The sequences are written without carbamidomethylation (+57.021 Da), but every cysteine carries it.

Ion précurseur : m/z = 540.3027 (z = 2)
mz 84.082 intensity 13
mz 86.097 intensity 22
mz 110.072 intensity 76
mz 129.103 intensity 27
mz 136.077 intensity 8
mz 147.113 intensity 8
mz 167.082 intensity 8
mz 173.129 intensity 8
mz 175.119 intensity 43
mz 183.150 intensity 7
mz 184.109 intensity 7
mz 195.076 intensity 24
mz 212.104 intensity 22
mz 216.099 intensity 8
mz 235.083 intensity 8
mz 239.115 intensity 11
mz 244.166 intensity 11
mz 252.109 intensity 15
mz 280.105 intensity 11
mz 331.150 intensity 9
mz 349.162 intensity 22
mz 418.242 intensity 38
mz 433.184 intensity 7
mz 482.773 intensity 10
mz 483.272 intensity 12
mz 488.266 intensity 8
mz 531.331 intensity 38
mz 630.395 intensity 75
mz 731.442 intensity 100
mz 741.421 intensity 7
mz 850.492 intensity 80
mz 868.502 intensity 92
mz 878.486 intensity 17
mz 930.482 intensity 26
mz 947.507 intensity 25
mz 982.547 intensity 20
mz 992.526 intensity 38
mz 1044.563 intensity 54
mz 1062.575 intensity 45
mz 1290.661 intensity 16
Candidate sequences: {"PNHTVIGSVR": "near certain, 99%"}
Monoisotopic mass: 1078.5883 Da
Precursor mass error: +2.3 ppm
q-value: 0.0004
Protein: NAD(P)-binding protein (SMACR_12125, A0A8S9A100)
Residues: 30-39
Taxon: Sordaria macrospora
Observed mass: 1078.591 Da
Residues the ladder does not order: G7-V9
Marked peaks:
mz 84.082 intensity 13 <unknown>
mz 86.097 intensity 22 <immonium L/I>
mz 110.072 intensity 76 <immonium H>
mz 129.103 intensity 27 <unknown>
mz 136.077 intensity 8 <unknown>
mz 147.113 intensity 8 <unknown>
mz 167.082 intensity 8 <unknown>
mz 173.129 intensity 8 <unknown>
mz 175.119 intensity 43 <y1>
mz 183.150 intensity 7 <unknown>
mz 184.109 intensity 7 <a2>
mz 195.076 intensity 24 <b2-NH3>
mz 212.104 intensity 22 <b2>
mz 216.099 intensity 8 <unknown>
mz 235.083 intensity 8 <unknown>
mz 239.115 intensity 11 <HT internal>
mz 244.166 intensity 11 <unknown>
mz 252.109 intensity 15 <NH internal>
mz 280.105 intensity 11 <unknown>
mz 331.150 intensity 9 <b3-H2O>
mz 349.162 intensity 22 <b3>
mz 418.242 intensity 38 <y4>
mz 433.184 intensity 7 <b4-NH3>
mz 482.773 intensity 10 <y9-H2O++>
mz 483.272 intensity 12 <y9-H2O++ iso1>
mz 488.266 intensity 8 <unknown>
mz 531.331 intensity 38 <y5>
mz 630.395 intensity 75 <y6>
mz 731.442 intensity 100 <y7>
mz 741.421 intensity 7 <unknown>
mz 850.492 intensity 80 <y8-H2O>
mz 868.502 intensity 92 <y8>
mz 878.486 intensity 17 <unknown>
mz 930.482 intensity 26 <unknown>
mz 947.507 intensity 25 <unknown>
mz 982.547 intensity 20 <y9>
mz 992.526 intensity 38 <unknown>
mz 1044.563 intensity 54 <unknown>
mz 1062.575 intensity 45 <unknown>
mz 1290.661 intensity 16 <unknown>

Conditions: The sample comes from Sordaria macrospora. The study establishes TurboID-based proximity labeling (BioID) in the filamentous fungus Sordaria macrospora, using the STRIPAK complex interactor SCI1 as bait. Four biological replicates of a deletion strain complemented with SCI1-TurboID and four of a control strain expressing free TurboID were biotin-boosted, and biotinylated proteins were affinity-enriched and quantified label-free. Recorded for this sample: material: mycelium; medium: Sordaria Westergaard's medium with 50 nM biotin and 40 mg/L arginine; time: 4 days growth; treatment: biotin boost 10 µM, 30 min; extract: biotin affinity purification (Strep-Tactin). Protease for the digest: trypsin. For these measurements the instrument was Q Exactive HF. Charge deconvolution was applied to those fragments whose charge was readable.